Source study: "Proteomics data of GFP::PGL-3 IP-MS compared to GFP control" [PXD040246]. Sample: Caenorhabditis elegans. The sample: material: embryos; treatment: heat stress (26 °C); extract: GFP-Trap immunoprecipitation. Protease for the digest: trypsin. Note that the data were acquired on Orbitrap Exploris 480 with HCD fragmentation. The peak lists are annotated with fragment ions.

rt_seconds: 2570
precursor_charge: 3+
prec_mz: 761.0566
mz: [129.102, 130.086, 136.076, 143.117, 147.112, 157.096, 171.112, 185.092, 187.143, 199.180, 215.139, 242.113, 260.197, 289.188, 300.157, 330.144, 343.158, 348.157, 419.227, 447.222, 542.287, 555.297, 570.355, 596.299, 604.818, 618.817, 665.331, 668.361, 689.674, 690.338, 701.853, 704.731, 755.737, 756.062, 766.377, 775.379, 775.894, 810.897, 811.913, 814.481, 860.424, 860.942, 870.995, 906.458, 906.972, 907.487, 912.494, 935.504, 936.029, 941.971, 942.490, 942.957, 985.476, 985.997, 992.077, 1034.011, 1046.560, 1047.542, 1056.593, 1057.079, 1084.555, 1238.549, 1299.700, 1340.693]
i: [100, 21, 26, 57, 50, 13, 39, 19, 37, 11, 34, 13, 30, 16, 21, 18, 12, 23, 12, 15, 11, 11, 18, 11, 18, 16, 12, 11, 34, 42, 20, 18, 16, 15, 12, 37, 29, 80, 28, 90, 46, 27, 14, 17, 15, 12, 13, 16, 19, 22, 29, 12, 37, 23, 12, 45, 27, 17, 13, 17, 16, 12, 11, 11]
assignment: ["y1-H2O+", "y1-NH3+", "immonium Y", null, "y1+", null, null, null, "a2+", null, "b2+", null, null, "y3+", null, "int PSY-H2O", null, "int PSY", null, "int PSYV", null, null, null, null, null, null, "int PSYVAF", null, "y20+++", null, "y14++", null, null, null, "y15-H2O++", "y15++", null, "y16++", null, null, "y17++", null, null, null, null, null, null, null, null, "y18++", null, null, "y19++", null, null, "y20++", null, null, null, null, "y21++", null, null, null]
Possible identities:
1) ITPSYVAFSGDQGDRLIGDAAK (fairly high)
Modified residues: none
Calculated mass: 2280.1386 Da
Matched intensity: 44%
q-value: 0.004
Organism: Caenorhabditis elegans
Observed mass: 2280.148 Da
Residues whose order the peaks leave open: S9-D19